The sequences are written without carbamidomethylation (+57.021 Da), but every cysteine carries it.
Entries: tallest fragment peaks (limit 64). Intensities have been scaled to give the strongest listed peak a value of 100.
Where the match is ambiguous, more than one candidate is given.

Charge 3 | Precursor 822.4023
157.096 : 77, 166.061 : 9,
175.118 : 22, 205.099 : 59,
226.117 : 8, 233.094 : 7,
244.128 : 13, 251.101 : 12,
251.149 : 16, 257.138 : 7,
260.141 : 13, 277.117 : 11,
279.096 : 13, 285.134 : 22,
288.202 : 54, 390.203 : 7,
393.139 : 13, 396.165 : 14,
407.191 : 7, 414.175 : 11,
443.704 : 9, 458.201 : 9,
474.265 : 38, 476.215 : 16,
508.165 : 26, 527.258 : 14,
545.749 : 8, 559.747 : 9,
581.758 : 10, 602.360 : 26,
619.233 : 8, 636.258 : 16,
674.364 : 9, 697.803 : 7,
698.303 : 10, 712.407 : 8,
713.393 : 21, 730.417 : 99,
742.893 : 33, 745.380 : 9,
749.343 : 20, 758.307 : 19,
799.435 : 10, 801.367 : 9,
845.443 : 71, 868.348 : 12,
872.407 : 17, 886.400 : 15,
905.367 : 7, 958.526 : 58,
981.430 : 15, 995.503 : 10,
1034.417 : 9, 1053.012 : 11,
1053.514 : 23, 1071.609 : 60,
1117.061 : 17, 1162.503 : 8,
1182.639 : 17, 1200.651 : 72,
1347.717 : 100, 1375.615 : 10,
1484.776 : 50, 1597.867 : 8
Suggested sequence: TMKDYNDIHFELIDQKGEIR (very strong)
Mods: none
Chemical formula: C108H169N29O35S
Calculated mass: 2464.2057 Da
Precursor error: -8.3 ppm
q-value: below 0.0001
Order not shown by the fragments: T1-M2, Y5-D7, G17-E18
Assignments:
| m/z | ion |
|---|---|
| 175.118 | y1 |
| 288.202 | y2 |
| 474.265 | y4 |
| 602.360 | y5 |
| 730.417 | y6 |
| 845.443 | y7 |
| 958.526 | y8 |
| 1071.609 | y9 |
| 1200.651 | y10 |
| 1347.717 | y11 |
| 674.364 | y11++ |
| 1484.776 | y12 |
| 742.893 | y12++ |
| 1597.867 | y13 |
| 799.435 | y13++ |
| 995.503 | y16++ |
| 1053.012 | y17++ |
| 1117.061 | y18++ |
| 233.094 | b2 |
| 476.215 | b4 |
| 868.348 | b7 |
| 981.430 | b8 |
| 559.747 | b9++ |
| 697.803 | b11++ |
| 712.407 | y6-H2O |
| 713.393 | y6-NH3 |
| 1182.639 | y10-H2O |
| 458.201 | b4-H2O |
| 205.099 | a2 |
| 244.128 | KD internal |
| 251.101 | DY-CO internal |
| 251.149 | IH internal |
| 257.138 | HF-CO internal |
| 260.141 | MK internal |
| 277.117 | FE internal |
| 279.096 | DY internal |
| 285.134 | HF internal |
| 390.203 | FEL internal |
| 393.139 | DYN internal |
| 396.165 | HFE-H2O internal |
| 407.191 | KDY internal |
| 414.175 | HFE internal |
| 508.165 | DYND internal |
| 527.258 | IHFE internal |
| 698.303 | b11++ iso1 |
| 1053.514 | y17++ iso1 |

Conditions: Sample from Flavobacterium johnsoniae UW101. Sample details: strain: UW101; material: soluble fraction; extract: SDS-PAGE gel bands, trypsin digest. Digested with trypsin. For these measurements the instrument was Orbitrap Fusion Lumos.